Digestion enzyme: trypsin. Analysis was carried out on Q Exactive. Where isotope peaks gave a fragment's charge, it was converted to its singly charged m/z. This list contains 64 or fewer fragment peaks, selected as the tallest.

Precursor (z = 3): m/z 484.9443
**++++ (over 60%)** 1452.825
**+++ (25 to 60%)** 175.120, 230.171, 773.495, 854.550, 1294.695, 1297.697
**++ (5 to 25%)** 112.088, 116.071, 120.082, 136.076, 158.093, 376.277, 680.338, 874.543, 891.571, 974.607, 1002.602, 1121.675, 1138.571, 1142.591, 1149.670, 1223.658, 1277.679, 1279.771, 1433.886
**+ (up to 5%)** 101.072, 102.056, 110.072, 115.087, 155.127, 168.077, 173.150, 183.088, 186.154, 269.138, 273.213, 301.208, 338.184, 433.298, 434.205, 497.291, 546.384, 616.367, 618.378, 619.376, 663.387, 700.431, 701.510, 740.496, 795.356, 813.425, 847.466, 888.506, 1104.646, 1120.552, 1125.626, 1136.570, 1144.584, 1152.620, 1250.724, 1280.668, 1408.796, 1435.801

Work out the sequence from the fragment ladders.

The neutral mass is 1451.811 Da for the 3+ precursor at m/z 484.9443.

Here is the y series, read from the C-terminus and starting from water plus a proton (19.018):
y1 175.120: +156.102 = R
y? 680.338: +505.218 = a gap (residues unknown)
y? 1152.620: +472.282 = tentatively D + K(+229.16), order unknown
The whole peptide (MH+) lies 300.20 above the last y ion, matching A with the terminal +229.16

b series | from N-terminus | start H+ (1.007):
b1 301.208: +300.201 = A with the terminal +229.16
b3 773.495: +472.287 = tentatively D + K(+229.16), order unknown
b4 874.543: +101.048 = T
b5 1002.602: +128.059 = Q
b6 1149.670: +147.068 = F
Delta mass, final b ion to full peptide (MH+ minus water): 285.14 = tentatively E + R, or V + W, order unknown

b 1149.670 plus y 175.120 differs from the neutral mass plus two protons by 129.04 = E

Reading, N- to C-terminus: (tmt)-A<472.287>TQFER (unresolved stretches are given as masses).

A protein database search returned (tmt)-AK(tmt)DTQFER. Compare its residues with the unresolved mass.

472.287 = K(tmt)D (calculated 472.285)
Peptide mass: 1451.814 Da (calculated).

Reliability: 99%
Assigned peaks: 101.072 immonium Q, 102.056 immonium E, 112.088 immonium R-NH3, 120.082 immonium F, 158.093 y1-NH3, 175.120 y1, 230.171 intact tag, 273.213 a1, 301.208 b1, 434.205 y3-NH3, 680.338 y5, 773.495 b3, 874.543 b4, 974.607 a5, 1002.602 b5, 1121.675 a6, 1149.670 b6, 1152.620 y7, 1452.825 precursor